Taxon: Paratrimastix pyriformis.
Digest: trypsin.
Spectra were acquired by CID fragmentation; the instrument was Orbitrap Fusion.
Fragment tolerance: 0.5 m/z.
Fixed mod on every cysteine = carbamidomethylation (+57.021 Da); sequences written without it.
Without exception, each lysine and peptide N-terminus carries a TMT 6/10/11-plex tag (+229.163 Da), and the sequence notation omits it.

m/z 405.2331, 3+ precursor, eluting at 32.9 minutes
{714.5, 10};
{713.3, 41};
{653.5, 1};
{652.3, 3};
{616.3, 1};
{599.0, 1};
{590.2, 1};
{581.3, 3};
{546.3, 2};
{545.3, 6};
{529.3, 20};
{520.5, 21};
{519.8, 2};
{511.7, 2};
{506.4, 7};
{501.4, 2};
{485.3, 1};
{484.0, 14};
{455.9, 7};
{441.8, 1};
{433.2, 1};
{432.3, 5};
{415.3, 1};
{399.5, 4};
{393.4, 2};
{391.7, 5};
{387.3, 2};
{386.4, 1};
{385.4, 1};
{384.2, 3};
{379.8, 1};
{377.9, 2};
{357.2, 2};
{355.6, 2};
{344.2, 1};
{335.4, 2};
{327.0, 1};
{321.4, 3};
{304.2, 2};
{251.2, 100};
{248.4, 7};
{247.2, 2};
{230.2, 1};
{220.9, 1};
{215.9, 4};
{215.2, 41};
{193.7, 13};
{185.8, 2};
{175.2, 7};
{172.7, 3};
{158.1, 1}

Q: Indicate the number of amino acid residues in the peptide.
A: Peptide length = 8 residues.

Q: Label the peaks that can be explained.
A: 175.2 y1 +R; 432.3 y3 +QE; 545.3 y4 +L; 713.3 y6 +PA; 193.7 b1++ +R; 251.2 b2++ +D; 335.4 b4++ +PA; 391.7 b5++ +L; 455.9 b6++ +Q; 520.5 b7++ +E; 581.3 b3-NH3; 399.5 p-H2O+++; 433.2 y3 iso1; 546.3 y4 iso1; 714.5 y6 iso1

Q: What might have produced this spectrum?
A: RDPALQER
Certainty: confident
Next best: none